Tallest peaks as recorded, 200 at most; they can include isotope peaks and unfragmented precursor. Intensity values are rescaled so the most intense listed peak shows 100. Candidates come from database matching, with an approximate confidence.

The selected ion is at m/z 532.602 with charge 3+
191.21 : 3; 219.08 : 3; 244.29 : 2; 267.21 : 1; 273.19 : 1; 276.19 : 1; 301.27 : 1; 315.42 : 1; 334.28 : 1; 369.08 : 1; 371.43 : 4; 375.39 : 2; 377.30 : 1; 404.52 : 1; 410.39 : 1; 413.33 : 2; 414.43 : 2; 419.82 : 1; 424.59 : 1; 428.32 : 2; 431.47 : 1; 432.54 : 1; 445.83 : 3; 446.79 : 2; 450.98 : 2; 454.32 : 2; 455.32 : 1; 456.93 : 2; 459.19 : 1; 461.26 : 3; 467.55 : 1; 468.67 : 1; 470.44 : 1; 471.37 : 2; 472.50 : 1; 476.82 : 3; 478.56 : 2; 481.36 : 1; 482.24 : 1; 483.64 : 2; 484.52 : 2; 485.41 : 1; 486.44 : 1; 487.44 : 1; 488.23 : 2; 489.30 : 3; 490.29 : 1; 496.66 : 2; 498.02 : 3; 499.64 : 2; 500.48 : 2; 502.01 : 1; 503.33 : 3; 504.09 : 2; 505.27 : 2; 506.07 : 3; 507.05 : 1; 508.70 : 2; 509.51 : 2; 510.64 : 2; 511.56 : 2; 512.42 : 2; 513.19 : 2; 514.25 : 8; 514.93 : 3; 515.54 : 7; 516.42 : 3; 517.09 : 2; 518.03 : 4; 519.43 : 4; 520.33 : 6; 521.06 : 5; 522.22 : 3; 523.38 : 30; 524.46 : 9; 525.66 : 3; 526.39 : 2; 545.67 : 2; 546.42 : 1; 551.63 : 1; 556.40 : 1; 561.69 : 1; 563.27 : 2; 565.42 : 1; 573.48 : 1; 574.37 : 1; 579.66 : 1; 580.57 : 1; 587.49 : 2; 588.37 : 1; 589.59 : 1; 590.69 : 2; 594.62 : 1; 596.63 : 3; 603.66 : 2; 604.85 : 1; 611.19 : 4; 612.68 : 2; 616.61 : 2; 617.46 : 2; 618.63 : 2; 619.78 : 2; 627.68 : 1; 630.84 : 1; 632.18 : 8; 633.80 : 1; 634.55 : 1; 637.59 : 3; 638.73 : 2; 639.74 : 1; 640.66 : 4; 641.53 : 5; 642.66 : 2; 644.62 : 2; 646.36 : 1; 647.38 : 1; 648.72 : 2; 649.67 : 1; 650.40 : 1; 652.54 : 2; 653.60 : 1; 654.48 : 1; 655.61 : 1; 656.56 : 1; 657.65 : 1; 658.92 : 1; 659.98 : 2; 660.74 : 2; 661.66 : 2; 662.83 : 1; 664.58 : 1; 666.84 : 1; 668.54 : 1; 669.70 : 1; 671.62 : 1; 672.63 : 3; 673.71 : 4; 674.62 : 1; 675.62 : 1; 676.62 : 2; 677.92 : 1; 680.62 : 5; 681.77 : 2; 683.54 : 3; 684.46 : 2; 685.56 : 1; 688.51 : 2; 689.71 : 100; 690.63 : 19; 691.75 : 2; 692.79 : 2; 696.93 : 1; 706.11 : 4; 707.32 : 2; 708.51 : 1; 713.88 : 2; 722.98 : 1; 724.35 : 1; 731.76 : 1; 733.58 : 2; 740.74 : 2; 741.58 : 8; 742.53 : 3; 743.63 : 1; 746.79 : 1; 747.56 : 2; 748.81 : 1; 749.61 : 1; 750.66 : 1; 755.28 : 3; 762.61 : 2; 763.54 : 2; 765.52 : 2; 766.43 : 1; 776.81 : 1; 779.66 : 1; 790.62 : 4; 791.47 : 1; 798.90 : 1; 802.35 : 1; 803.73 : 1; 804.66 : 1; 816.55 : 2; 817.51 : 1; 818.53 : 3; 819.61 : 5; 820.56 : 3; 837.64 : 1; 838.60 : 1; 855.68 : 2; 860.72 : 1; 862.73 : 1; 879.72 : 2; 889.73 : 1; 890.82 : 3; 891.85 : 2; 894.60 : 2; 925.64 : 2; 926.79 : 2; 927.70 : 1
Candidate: SMDATVHLPPPTMAK
Reliability: 0.99
Other contenders: none close
Calculated mass: 1594.7847 Da; Share of listed intensity explained: 22%; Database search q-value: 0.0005; Source protein: BAHD acyltransferase, clade I (BAHDa6a-1, D8RDN9); Organism: Selaginella moellendorffii
Assigned peaks: y13++ or b13++ (689.71) | y7 (741.58) | y7 M+1 (742.53) | b5 (506.07) | b2 (219.08) | b5 M+1 (507.05)

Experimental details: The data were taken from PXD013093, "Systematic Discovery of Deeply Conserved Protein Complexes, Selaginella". The sample was prepared from Selaginella moellendorffii. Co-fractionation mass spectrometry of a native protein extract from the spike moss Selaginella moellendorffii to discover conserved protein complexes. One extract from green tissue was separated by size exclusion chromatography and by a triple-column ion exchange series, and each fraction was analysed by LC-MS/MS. Conditions of this sample: run type: fraction series; material: green tissue; extract: native protein extract, size exclusion chromatography; fraction: SEC fraction 26. The protease here was trypsin. Spectra were acquired on Orbitrap Fusion Lumos. MS2 resolution: low (0.5 m/z tolerance).